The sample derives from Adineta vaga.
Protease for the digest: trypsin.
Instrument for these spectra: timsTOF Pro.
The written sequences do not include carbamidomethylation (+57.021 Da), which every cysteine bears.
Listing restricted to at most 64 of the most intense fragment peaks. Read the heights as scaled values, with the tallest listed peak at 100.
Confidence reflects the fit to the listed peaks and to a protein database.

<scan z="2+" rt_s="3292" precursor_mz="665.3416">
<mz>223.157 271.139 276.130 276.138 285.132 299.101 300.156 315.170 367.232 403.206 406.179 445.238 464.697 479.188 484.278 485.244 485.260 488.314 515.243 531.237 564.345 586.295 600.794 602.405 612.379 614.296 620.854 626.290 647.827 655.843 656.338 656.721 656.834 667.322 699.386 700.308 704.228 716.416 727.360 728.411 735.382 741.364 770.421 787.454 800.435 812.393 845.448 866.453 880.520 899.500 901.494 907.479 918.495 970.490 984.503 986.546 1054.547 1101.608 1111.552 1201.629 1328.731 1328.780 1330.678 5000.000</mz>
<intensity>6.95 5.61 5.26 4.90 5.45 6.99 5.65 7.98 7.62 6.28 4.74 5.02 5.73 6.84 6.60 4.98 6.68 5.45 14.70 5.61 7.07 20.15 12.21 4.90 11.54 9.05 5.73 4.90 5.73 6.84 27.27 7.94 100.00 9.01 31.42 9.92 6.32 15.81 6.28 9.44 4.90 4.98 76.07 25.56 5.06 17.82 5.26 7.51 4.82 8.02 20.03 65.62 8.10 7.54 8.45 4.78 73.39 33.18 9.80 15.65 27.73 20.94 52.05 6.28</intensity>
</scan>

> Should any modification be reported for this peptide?
Nope.

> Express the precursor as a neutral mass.
Take the m/z, subtract 1.00728, multiply what remains by 2, and you get 1328.669 Da.

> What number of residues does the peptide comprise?
The peptide has 10 residues.

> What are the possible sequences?
QFFHALTFYR [0.99]

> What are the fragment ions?
prec-17^2 656.834; y6 770.421; y8 1054.547; y7 907.479; y5 699.386; prec-18^2 656.338; y4 586.295; y9 1201.629; b6-17 727.360; y7-18^2 445.238; y3 485.244; b2 276.138; b3-17 406.179

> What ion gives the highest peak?
m/z 656.834 is assigned as prec-17^2, that is, the whole peptide after loss of ammonia.

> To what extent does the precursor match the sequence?
Calculated m/z: 665.3406; error: +1.5 ppm.